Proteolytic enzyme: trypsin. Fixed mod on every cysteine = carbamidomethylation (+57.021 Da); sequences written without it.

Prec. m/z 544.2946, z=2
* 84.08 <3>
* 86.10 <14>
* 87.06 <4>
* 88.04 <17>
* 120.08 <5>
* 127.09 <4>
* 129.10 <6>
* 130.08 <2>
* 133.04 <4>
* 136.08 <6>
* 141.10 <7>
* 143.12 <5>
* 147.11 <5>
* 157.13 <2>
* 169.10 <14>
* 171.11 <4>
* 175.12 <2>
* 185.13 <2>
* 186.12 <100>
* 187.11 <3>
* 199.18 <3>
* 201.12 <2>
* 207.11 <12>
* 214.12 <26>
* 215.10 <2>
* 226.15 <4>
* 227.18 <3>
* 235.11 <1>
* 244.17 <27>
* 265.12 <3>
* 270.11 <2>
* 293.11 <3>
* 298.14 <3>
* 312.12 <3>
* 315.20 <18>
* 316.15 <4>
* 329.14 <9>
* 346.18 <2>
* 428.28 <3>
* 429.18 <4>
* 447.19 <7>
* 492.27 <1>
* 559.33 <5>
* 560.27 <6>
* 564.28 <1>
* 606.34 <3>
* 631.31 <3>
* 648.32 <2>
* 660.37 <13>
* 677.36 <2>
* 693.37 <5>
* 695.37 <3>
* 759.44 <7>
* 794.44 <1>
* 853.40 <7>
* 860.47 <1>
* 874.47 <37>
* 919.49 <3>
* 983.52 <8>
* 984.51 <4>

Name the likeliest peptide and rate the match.
- NVDVTMIAPK (prob. 99%)

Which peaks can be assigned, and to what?
* 84.08 = immonium K-NH3
* 86.10 = immonium L/I
* 87.06 = a1
* 88.04 = immonium D
* 129.10 = y1-H2O
* 130.08 = y1-NH3
* 141.10 = int AP-CO
* 147.11 = y1
* 157.13 = int IA-CO
* 169.10 = int AP
* 185.13 = int IA
* 186.12 = a2
* 187.11 = int VD-CO
* 201.12 = int VT
* 214.12 = b2
* 215.10 = int VD
* 226.15 = y2-H2O
* 244.17 = y2
* 298.14 = int DVT-H2O
* 312.12 = b3-NH3
* 315.20 = y3
* 316.15 = int DVT
* 329.14 = b3
* 346.18 = int TMI
* 447.19 = int DVTM
* 559.33 = y5
* 660.37 = y6
* 759.44 = y7
* 874.47 = y8

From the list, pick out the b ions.
b2 and b3.

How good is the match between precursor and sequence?
Against the calculated m/z of 544.2944, the error is +0.3 ppm.

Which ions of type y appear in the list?
y1, y2, y3, y5, y6, y7 and y8.